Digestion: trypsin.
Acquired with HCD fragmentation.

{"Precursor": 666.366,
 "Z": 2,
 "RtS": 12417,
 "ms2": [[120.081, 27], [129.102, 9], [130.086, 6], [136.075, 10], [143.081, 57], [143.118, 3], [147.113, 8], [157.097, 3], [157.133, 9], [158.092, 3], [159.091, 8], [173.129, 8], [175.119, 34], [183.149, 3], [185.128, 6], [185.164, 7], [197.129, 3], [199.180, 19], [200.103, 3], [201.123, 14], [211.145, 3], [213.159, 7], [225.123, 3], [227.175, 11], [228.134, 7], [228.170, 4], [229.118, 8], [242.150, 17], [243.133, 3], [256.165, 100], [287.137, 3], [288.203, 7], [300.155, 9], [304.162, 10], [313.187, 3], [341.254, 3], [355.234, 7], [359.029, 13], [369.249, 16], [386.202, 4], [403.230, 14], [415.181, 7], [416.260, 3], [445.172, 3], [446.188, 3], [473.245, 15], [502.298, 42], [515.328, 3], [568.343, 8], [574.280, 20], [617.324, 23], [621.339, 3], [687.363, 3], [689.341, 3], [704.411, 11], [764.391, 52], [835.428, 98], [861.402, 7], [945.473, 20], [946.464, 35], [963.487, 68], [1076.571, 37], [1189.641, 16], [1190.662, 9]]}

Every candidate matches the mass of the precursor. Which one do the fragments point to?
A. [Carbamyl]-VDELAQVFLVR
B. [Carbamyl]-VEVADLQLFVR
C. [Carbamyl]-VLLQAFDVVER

The answer is C.

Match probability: 99%
Peak identities: 120.081 [imm(F)], 143.081 [b1], 158.092 [y1-NH3], 175.119 [y1], 199.180 [internal LL-CO], 200.103 [internal QA], 201.123 [internal VE-CO], 227.175 [internal LL], 228.170 [a2], 229.118 [internal VE], 242.150 [internal LQ], 256.165 [b2], 287.137 [y2-NH3], 304.162 [y2], 313.187 [internal LQA], 341.254 [a3], 355.234 [internal LLQ], 369.249 [b3], 386.202 [y3-NH3], 403.230 [y3], 473.245 [y8-H2O++], 502.298 [y4], 568.343 [b5], 617.324 [y5], 764.391 [y6], 835.428 [y7], 945.473 [y8-H2O], 946.464 [y8-NH3], 963.487 [y8], 1076.571 [y9]